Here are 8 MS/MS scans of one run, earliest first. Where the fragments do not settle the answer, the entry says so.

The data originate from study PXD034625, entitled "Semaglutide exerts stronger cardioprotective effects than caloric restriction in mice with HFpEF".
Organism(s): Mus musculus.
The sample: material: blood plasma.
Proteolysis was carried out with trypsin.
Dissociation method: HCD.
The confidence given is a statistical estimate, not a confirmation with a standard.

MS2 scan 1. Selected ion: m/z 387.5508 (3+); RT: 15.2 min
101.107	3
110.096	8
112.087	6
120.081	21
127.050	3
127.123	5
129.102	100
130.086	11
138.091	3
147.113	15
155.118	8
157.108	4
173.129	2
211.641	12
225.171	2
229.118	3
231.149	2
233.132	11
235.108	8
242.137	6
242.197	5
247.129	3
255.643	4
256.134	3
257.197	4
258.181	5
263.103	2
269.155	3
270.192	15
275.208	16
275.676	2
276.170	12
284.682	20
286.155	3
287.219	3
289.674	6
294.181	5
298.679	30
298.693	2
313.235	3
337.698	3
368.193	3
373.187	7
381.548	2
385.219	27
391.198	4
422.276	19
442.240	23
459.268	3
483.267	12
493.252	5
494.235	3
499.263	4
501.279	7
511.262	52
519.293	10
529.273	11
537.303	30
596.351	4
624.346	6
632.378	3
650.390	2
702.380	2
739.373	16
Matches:
  RIDGS[Dehydrated]LDFKK	90%
Formula: C52H85N15O15
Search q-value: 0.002
Protein match: Fibrinogen gamma chain (Fgg, Q8VCM7)
Protein positions: 222-231
Assignments: y1 +K 147.11 | y2 +K 275.21 | y3 +F 422.28 | y3^2 211.64 | y4 +D 537.30 | y4^2 269.16 | y5 +L 650.39 | b2 +RI 270.19 | b3 +D 385.22 | b4 +G 442.24 | b5 +S[Dehydrated] 511.26 | b5^2 256.13 | b6 +L 624.35 | b7 +D 739.37 | y1-H2O 129.10 | y1-NH3 130.09 | y2-H2O 257.20 | y2-NH3 258.18 | y4-H2O 519.29 | y5-H2O 632.38 | y6-NH3 702.38 | b3-NH3 368.19 | b5-H2O 493.25 | b5-NH3 494.24 | b5-H2O^2 247.13 | b9-NH3^2 499.26 | a2 242.20 | a5 483.27 | a6 596.35 | p-H2O^3 381.55 | int(GS[Dehydrated]) 127.05 | int(ID) 229.12 | int(DF-CO) 235.11 | int(DF) 263.10 | int(FK) 276.17 | int(DFK) 391.20 | immonium K 101.11 | immonium R-NH3 112.09 | immonium F 120.08

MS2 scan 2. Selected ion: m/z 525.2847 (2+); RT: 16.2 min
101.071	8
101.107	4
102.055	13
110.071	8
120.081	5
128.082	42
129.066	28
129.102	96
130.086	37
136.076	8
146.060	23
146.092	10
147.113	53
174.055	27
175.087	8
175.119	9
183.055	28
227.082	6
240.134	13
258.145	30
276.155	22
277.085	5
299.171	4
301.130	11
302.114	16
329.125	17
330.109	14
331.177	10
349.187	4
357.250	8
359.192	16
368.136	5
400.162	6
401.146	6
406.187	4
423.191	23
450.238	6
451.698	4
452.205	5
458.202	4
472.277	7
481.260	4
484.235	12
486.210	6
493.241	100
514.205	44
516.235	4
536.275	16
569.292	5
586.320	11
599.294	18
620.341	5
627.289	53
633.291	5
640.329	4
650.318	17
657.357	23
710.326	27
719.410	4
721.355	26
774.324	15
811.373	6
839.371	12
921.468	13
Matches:
  KSDVGITW[Oxidation]K	40%
Assignments: y1 +K 147.11 | y2 +W[Oxidation] 349.19 | y3 +T 450.24 | y5 +GI 620.34 | y6 +V 719.41 | y8 +SD 921.47 | y1-H2O 129.10 | y1-NH3 130.09 | y2-H2O 331.18 | a1 101.11

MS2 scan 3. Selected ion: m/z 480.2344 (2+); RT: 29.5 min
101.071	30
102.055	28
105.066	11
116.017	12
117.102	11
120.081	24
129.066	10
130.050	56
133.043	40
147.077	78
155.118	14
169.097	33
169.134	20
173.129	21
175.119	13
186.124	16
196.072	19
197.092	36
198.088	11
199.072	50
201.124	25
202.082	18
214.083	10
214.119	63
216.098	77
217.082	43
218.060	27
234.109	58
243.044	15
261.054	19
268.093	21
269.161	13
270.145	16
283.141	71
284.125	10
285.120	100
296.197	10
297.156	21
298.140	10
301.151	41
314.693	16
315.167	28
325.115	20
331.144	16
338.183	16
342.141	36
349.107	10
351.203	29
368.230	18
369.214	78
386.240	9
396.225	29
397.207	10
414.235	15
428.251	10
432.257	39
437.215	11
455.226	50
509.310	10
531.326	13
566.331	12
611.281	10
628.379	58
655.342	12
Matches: unassigned

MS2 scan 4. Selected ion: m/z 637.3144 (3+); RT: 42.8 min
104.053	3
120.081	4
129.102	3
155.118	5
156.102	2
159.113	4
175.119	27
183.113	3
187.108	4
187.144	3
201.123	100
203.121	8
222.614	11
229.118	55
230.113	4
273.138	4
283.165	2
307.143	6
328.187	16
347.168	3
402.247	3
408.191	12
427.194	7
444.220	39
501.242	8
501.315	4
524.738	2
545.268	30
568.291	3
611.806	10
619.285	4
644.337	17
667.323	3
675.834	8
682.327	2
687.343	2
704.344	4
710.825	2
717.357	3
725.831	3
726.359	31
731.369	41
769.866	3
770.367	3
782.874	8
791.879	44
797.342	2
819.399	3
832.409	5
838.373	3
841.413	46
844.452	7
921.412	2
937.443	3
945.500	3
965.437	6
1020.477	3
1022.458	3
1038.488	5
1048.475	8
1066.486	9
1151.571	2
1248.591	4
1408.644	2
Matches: unidentified

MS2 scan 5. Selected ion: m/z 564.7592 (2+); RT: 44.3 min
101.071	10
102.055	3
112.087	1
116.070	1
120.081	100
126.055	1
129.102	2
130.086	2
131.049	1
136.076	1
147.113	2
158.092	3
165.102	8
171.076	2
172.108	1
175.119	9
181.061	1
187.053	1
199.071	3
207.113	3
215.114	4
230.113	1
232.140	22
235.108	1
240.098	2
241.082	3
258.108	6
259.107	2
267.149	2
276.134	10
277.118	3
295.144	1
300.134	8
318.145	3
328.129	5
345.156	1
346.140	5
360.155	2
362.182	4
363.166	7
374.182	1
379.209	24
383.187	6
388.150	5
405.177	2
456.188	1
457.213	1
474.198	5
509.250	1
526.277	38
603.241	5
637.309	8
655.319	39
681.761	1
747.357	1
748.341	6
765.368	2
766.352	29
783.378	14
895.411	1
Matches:
  ES[Dehydrated]FQEFFGR	80%
  E[Dehydrated]SFQEFFGR	10%
The doubt is over which residue is modified.
Protein match: Serum amyloid A-2 protein (Saa2, P05367)
Protein positions: 81-89
Assignments (top candidate): y1 +R 175.12 | y2 +G 232.14 | y3 +F 379.21 | y4 +F 526.28 | y5 +E 655.32 | y6 +Q 783.38 | b2 +ES[Dehydrated] 199.07 | b3 +F 346.14 | b4 +Q 474.20 | b5 +E 603.24 | y1-NH3 158.09 | y2-NH3 215.11 | y3-NH3 362.18 | y4-NH3 509.25 | y5-H2O 637.31 | y6-H2O 765.37 | y6-NH3 766.35 | y6-H2O^2 383.19 | y7-NH3^2 457.21 | b2-H2O 181.06 | b3-H2O 328.13 | b4-H2O 456.19 | a1 102.06 | a2 171.08 | a3 318.15 | int(QE-CO) 230.11 | int(QE-H2O) 240.10 | int(QE) 258.11 | int(EF-H2O) 259.11 | int(FF-CO) 267.15 | int(FQ) 276.13 | int(EF) 277.12 | int(FF) 295.14 | int(S[Dehydrated]FQ) 345.16 | int(FQE) 405.18 | immonium Q 101.07 | immonium R-NH3 112.09 | immonium F 120.08

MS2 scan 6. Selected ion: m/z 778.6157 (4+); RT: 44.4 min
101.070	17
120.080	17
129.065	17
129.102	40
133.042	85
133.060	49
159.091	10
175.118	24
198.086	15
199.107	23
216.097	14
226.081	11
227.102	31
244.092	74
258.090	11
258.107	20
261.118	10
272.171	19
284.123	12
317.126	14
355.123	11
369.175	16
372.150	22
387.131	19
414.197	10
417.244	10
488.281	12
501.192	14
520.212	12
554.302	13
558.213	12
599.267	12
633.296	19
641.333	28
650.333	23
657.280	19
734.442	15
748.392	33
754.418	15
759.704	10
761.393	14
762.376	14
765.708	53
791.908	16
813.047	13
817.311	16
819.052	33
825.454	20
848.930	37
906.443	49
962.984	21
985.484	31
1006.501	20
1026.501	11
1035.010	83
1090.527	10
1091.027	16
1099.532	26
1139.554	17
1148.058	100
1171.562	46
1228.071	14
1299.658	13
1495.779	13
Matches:
  N[Deamidated]QQEGVC[Carbamidomethyl]PEGSIDNSPVKWC[Carbamidomethyl]ALSHLER	75%
  NQ[Deamidated]QEGVC[Carbamidomethyl]PEGSIDNSPVKWC[Carbamidomethyl]ALSHLER	25%
The doubt is over which residue is modified.
Protein match: Serotransferrin (Tf, Q921I1)
Protein positions: 344-370
Assignments (top candidate): y1 +R 175.12 | y3 +LE 417.24 | y4 +H 554.30 | y5 +S 641.33 | y6 +L 754.42 | y7 +A 825.45 | y8 +C[Carbamidomethyl] 985.48 | y9 +W 1171.56 | y10 +K 1299.66 | y10^2 650.33 | y12 +PV 1495.78 | y12^2 748.39 | y13^2 +S 791.91 | y14^2 +N 848.93 | y15^2 +D 906.44 | y16^2 +I 962.98 | y17^2 +S 1006.50 | y18^2 +G 1035.01 | y19^2 +E 1099.53 | y20^2 +P 1148.06 | y20^3 765.71 | y21^2 +C[Carbamidomethyl] 1228.07 | y21^3 819.05 | b2 +N[Deamidated]Q 244.09 | b3 +Q 372.15 | b4 +E 501.19 | b5 +G 558.21 | b6 +V 657.28 | b7 +C[Carbamidomethyl] 817.31 | y18-NH3^2 1026.50 | y19-H2O^2 1090.53 | y19-NH3^2 1091.03 | y20-NH3^2 1139.55 | b2-H2O 226.08 | b3-NH3 355.12 | a2 216.10 | int(PE-CO) 199.11 | int(PE) 227.10 | int(C[Carbamidomethyl]P) 258.09 | int(QE) 258.11 | int(PEG) 284.12 | int(GVC[Carbamidomethyl]) 317.13 | int(C[Carbamidomethyl]PE) 387.13 | int(QEGV) 414.20 | int(PEGSID) 599.27 | immonium Q 101.07 | immonium C(cam) 133.04 | immonium W 159.09

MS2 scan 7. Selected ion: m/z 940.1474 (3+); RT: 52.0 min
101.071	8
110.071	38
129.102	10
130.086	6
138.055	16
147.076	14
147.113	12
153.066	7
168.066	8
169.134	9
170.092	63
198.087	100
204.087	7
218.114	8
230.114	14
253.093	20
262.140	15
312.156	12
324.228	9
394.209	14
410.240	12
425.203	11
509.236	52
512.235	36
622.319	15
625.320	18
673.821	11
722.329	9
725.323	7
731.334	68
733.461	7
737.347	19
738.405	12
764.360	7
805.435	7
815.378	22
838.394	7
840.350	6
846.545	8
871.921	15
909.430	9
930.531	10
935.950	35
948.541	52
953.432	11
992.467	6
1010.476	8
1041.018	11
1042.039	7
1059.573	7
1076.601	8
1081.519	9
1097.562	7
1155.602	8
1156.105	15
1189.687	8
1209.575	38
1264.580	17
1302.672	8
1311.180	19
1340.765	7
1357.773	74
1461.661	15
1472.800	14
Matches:
  QS[Dehydrated]PVDIDTATAQHDPALQPLLISYDK	50%
  QSPVD[Dehydrated]IDTATAQHDPALQPLLISYDK	20%
  S[Dehydrated]QPVDIDTATAQHDPALQPLLISYDK	5%
Assignments (top candidate): y1 +K 147.11 | y2 +D 262.14 | y3 +Y 425.20 | y4 +S 512.24 | y5 +I 625.32 | y6 +L 738.41 | y8 +PL 948.54 | y9 +Q 1076.60 | y10 +L 1189.69 | y12 +PA 1357.77 | y13 +D 1472.80 | y14^2 +H 805.44 | y21^2 1155.60 | y24^2 +PVD 1311.18 | b2 +QS[Dehydrated] 198.09 | b4 +PV 394.21 | b5 +D 509.24 | b6 +I 622.32 | b7 +D 737.35 | b8 +T 838.39 | b9 +A 909.43 | b10 +T 1010.48 | b11 +A 1081.52 | b12 +Q 1209.58 | b13^2 +H 673.82 | b14 +D 1461.66 | b14^2 731.33 | b16^2 +PA 815.38 | b17^2 +L 871.92 | b18^2 +Q 935.95 | b20^2 +PL 1041.02 | b21^2 +L 1097.56 | y1-H2O 129.10 | y1-NH3 130.09 | y8-H2O 930.53 | y9-NH3 1059.57 | y24-NH3^2 1302.67 | b10-H2O 992.47 | b14-H2O^2 722.33 | a1 101.07 | a2 170.09 | int(HD) 253.09 | int(PVD) 312.16 | int(PLL) 324.23 | int(PALQ) 410.24 | immonium H 110.07 | y21^2+i 1156.11

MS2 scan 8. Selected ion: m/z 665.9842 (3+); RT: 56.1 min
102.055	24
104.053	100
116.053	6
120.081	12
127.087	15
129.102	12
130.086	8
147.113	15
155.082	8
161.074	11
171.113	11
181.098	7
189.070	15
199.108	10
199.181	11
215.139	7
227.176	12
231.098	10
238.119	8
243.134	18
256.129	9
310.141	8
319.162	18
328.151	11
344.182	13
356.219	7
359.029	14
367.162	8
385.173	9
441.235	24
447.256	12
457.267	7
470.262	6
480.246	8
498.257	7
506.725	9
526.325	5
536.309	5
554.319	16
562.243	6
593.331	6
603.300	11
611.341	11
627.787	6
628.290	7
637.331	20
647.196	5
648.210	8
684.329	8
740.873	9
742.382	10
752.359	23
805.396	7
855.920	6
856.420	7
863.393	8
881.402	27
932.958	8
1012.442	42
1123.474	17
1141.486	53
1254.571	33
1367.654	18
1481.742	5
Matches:
  MGPTELLIEMEDW[Trp->Kynurenin]KGDK	90%
Formula: C86H138N20O30S2
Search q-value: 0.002
Protein match: Fibrinogen beta chain (Fgb, Q8K0E8)
Protein positions: 325-341
Assignments: y1 +K 147.11 | y3 +GD 319.16 | y4 +K 447.26 | y5 +W[Trp->Kynurenin] 637.33 | y6 +D 752.36 | y7 +E 881.40 | y8 +M 1012.44 | y8^2 506.73 | y9 +E 1141.49 | y10 +I 1254.57 | y10^2 627.79 | y11 +L 1367.65 | y11^2 684.33 | y12^2 +L 740.87 | y13^2 +E 805.40 | y14^2 +T 855.92 | y15^3 +P 603.30 | y16^2 +G 932.96 | b2 +MG 189.07 | b7 742.38 | y1-H2O 129.10 | y1-NH3 130.09 | y7-H2O 863.39 | y9-H2O 1123.47 | y9-H2O^2 562.24 | a2 161.07 | int(GP-CO) 127.09 | int(GP) 155.08 | int(PT-CO) 171.11 | int(PT-H2O) 181.10 | int(PT) 199.11 | int(LL-CO) 199.18 | int(EL-CO) 215.14 | int(LL) 227.18 | int(TE) 231.10 | int(GPT-H2O) 238.12 | int(EL) 243.13 | int(GPT) 256.13 | int(PTE-H2O) 310.14 | int(PTE) 328.15 | int(TEL) 344.18 | int(ELL) 356.22 | int(GPTE) 385.17 | int(PTEL) 441.24 | int(TELL) 457.27 | int(PTELL) 554.32 | immonium E 102.06 | immonium M 104.05 | y10^2+i 628.29 | y14^2+i 856.42